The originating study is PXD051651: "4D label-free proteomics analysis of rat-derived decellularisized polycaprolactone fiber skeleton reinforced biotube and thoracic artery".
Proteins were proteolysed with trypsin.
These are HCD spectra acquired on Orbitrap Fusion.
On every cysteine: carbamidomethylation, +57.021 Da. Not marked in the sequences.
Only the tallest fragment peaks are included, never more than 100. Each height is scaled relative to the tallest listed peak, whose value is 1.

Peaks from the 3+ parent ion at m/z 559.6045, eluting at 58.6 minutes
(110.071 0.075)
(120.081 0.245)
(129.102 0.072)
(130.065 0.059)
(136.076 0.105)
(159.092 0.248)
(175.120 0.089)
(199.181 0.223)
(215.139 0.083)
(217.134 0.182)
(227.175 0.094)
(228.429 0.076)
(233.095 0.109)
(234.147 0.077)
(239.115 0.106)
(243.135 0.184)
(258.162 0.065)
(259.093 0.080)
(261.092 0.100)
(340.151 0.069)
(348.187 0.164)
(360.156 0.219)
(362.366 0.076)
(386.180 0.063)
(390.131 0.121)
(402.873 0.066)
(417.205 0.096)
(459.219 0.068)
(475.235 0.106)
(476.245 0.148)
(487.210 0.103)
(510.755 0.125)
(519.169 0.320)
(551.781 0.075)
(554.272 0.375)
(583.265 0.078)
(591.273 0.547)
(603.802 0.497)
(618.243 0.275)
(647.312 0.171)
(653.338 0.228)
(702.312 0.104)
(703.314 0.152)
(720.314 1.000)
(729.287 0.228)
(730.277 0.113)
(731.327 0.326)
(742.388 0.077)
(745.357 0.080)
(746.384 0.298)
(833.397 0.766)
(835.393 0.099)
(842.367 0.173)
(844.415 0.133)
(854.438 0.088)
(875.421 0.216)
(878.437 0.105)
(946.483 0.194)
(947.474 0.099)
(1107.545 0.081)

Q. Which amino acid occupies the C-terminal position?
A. It is lysine (K).

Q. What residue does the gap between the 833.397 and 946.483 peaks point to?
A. The interval measures 113.086 and matches leucine or isoleucine (L/I), residue mass 113.084.

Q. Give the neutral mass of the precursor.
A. Computed: 1675.792 Da. Method: (m/z − 1.00728) × 3.

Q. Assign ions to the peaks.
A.
mz,ion
234.147,y2
348.187,y3
476.245,y4
591.273,y5
720.314,y6
833.397,y7
417.205,y7^2
946.483,y8
261.092,b2
390.131,b3
519.169,b4
618.243,b5
731.327,b6
844.415,b7
129.102,y1-H2O
459.219,y4-NH3
702.312,y6-H2O
233.095,a2
199.181,internal LL-CO
215.139,internal LE-CO
227.175,internal LL
243.135,internal LE
259.093,internal EE

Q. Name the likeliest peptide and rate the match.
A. MEEEVLLLEDQNSK
Reliability: 99%

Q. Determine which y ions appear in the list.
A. y2, y3, y4, y5, y6, y7 and y8.

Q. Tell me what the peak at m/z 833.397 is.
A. What appears at m/z 833.397 is y7, namely the last 7 residues (LEDQNSK), charge 1+.

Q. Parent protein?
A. Myosin-10 (Myh10, Q9JLT0), residues 983 to 996.